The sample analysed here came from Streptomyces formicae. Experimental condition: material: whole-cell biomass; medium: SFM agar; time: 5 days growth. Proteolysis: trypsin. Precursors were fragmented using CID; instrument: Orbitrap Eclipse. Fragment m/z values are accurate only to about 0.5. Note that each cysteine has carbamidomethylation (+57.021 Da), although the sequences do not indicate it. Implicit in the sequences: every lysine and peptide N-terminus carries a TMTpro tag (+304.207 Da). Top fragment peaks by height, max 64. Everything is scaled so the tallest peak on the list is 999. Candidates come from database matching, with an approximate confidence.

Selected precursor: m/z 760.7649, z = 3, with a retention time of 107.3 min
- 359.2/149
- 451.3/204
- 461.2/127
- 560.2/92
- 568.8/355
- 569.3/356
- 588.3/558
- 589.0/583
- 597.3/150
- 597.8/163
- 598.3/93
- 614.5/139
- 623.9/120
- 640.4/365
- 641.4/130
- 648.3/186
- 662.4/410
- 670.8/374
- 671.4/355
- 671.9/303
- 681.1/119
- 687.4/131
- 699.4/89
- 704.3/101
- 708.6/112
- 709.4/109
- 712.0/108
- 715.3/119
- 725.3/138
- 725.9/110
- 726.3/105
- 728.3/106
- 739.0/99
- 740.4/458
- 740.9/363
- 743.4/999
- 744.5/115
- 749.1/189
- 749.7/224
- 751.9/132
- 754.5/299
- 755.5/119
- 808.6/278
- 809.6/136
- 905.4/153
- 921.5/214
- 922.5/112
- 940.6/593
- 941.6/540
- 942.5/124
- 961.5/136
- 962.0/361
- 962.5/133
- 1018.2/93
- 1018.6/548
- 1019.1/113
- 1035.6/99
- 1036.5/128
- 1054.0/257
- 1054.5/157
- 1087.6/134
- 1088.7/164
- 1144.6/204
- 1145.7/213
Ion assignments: 359.2: y3 +LAR, 640.4: y6 +PAL, 754.5: y7 +N, 940.6: y8 +W, 1087.6: y9 +F, 1144.6: y10 +G, 461.2: b2 +VG, 808.6: b5 +TFV, 921.5: b6 +L, 1035.6: b7 +N, 597.3: b9²⁺ +TG, 670.8: b10²⁺ +F, 905.4: b14²⁺, 962.0: b15²⁺ +L, 1018.2: b16²⁺ +L, 588.3: b9-H2O²⁺, 641.4: y6 iso1, 755.5: y7 iso1, 809.6: b5 iso1
Top hit: VGTFVLNTGFWNPALLAR
Confidence: 0.99
Modifications: only the fixed ones; Theoretical neutral mass: 2279.2751 Da; Mass error: -1.0 ppm; Intensity explained: 31%; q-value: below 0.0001; Precursor neutral mass: 2279.273 Da; Stretches of unproven order: V1-G2, T3-V5, P13-A14, A17-R18